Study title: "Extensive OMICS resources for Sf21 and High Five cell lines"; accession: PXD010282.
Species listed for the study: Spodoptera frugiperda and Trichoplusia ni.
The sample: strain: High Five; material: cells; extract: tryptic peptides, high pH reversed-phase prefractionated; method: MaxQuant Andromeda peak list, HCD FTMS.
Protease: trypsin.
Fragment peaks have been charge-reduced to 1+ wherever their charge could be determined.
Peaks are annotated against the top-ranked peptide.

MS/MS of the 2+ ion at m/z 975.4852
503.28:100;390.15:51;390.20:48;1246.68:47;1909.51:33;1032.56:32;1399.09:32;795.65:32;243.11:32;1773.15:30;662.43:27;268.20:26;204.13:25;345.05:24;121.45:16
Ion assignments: 204.13: y2, 390.20: y4, 503.28: y5, 1032.56: y10, 243.11: b2, 390.15: b3
Putative IDs: {"NQM[+15.9949]WQTLESSLILGEGK": 0.90}
Mods: oxidation on M3 | Theoretical neutral mass: 1948.9564 Da | Mass error: -0.3 ppm | Intensity explained: 52% | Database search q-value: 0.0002 | Neutral mass: 1948.956 Da | Order not shown by the fragments: N1-Q2, W4-L7, E8-I12, G14-E15, G16-K17